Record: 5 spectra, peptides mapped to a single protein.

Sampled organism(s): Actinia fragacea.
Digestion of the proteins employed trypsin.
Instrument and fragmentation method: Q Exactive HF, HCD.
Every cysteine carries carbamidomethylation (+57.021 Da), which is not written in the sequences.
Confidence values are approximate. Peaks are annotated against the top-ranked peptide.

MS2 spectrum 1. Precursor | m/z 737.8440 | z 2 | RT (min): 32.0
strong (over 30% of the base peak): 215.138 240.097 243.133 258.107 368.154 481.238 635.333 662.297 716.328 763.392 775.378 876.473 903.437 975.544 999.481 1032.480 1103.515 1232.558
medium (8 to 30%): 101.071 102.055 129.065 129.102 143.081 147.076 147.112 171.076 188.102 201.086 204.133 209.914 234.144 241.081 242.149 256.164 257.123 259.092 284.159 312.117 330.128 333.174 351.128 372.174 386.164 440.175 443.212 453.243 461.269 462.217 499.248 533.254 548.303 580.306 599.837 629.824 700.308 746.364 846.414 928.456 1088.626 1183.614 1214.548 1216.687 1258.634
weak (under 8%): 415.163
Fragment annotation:
- y1, 147.112
- y2, 204.133
- y3, 333.174
- y4, 462.217
- y5, 533.254
- y6, 662.297
- y7, 775.378
- y8, 846.414
- y9, 903.437
- y10, 1032.480
- y11, 1103.515
- y12, 1232.558
- b2, 243.133
- b3, 372.174
- b4, 443.212
- b7, 700.308
- y1-H2O, 129.102
- y12-H2O, 1214.548
- a2, 215.138
- int AEG-H2O, 240.097
- int GAL, 242.149
- int AEG, 258.107
- int EEA-H2O, 312.117
- int EEA, 330.128
- imm E, 102.055
Match: LEEAEGALEAEEGK
Est. probability: 0.99

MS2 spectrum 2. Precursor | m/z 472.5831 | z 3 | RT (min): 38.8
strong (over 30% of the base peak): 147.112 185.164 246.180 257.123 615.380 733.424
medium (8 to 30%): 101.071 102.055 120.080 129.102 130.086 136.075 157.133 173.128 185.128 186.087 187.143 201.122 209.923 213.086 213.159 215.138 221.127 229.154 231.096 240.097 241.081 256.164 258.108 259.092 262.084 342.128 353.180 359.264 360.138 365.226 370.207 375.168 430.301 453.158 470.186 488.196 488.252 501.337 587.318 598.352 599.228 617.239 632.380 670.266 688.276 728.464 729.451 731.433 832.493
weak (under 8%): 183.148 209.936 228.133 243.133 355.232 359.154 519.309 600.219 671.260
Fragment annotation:
- y1, 147.112
- y2, 246.180
- y3, 359.264
- y4, 430.301
- y5, 501.337
- y6, 615.380
- y7, 728.464
- b2, 258.108
- b3, 359.154
- b4, 488.196
- b5, 617.239
- b6, 688.276
- y1-H2O, 129.102
- y1-NH3, 130.086
- y2-NH3, 229.154
- y6-NH3, 598.352
- b2-H2O, 240.097
- b2-NH3, 241.081
- b3-NH3, 342.128
- b4-H2O, 470.186
- b5-H2O, 599.228
- b6-H2O, 670.266
- a1, 101.071
- int AL-CO, 157.133
- int AL, 185.128
- int LV-CO, 185.164
- int NA, 186.087
- int ET-H2O, 213.086
- int LV, 213.159
- int LN, 228.133
- int ET, 231.096
- int AAL, 256.164
- int NAA, 257.123
- int EE, 259.092
- int AALV, 355.232
- int ETE, 360.138
- int ALNA, 370.207
- imm E, 102.055
Match: QETEEALNAALVK
Est. probability: 0.99

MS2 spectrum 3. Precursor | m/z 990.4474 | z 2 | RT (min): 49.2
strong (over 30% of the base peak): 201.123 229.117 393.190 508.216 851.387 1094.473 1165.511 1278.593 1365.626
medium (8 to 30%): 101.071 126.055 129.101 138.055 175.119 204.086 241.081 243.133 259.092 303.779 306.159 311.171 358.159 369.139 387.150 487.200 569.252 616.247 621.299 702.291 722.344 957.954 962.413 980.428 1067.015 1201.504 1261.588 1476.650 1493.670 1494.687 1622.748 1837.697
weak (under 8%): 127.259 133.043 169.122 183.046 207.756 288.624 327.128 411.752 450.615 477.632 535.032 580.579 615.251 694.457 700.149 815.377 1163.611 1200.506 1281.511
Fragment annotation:
- y1, 175.119
- y2, 306.159
- y3, 393.190
- y4, 508.216
- y5, 621.299
- y6, 722.344
- y7, 851.387
- y8, 980.428
- y9, 1094.473
- y10, 1165.511
- y11, 1278.593
- y12, 1365.626
- y13, 1493.670
- b2, 229.117
- b3, 358.159
- b4, 487.200
- b6, 702.291
- b7, 815.377
- y8-H2O, 962.413
- y13-NH3, 1476.650
- a2, 201.123
- int EE-H2O, 241.081
- int LE, 243.133
- int EE, 259.092
- int EEQ-H2O, 369.139
- int EEQ, 387.150
- imm Q, 101.071
Match: DLEEQSLANEETIN[+0.9840]SMR
Est. probability: 0.99

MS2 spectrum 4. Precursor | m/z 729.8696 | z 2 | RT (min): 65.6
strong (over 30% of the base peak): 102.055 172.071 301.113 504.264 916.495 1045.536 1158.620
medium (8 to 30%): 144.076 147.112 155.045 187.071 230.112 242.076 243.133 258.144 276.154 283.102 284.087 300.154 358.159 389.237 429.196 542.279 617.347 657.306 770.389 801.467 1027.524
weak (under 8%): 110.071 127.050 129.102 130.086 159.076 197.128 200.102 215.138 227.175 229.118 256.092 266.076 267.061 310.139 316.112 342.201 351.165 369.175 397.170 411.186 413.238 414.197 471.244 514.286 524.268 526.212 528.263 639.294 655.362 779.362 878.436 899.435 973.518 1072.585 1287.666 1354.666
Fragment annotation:
- y1, 147.112
- y2, 276.154
- y3, 389.237
- y4, 504.264
- y5, 617.347
- y7, 801.467
- y8, 916.495
- y9, 1045.536
- y10, 1158.620
- y11, 1287.666
- b2, 172.071
- b3, 301.113
- b4, 414.197
- y1-H2O, 129.102
- y1-NH3, 130.086
- y2-H2O, 258.144
- y9-H2O, 1027.524
- b2-NH3, 155.045
- b3-H2O, 283.102
- b3-NH3, 284.087
- b4-NH3, 397.170
- b5-NH3, 526.212
- a2, 144.076
- int GE-CO, 159.076
- int GE, 187.071
- int EL-CO, 215.138
- int LI, 227.175
- int ID, 229.118
- int EL, 243.133
- int GEL, 300.154
- int EDA, 316.112
- int LID, 342.201
- int LED, 358.159
- int DALI, 413.238
- int GELE, 429.196
- int IDLE, 471.244
- imm E, 102.055
Match: NGELEDALIDLEK
Est. probability: 0.99

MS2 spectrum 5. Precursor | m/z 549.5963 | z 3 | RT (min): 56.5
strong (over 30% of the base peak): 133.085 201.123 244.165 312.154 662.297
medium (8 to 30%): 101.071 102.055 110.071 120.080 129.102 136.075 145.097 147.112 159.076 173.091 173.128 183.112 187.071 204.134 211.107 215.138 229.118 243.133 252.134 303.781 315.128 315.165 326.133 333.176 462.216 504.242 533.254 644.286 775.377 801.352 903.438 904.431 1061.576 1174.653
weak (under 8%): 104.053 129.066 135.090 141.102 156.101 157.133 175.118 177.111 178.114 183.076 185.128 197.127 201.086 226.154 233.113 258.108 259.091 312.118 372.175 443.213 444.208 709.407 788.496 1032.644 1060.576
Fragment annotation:
- y1, 147.112
- y2, 204.134
- y3, 333.176
- y4, 462.216
- y5, 533.254
- y6, 662.297
- y7, 775.377
- y9, 903.438
- b2, 173.091
- b8, 801.352
- y1-H2O, 129.102
- y3-H2O, 315.165
- y4-H2O, 444.208
- y6-H2O, 644.286
- y9-H2O^2, 443.213
- a2, 145.097
- int AEG, 258.108
- int LEE, 372.175
- imm E, 102.055
Match: TALEEAEGALEAEEGK
Est. probability: 0.99

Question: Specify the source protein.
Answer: Myosin heavy chain, striated muscle-like isoform X1 (LOC116299520, A0A6P8IE54, Actinia tenebrosa).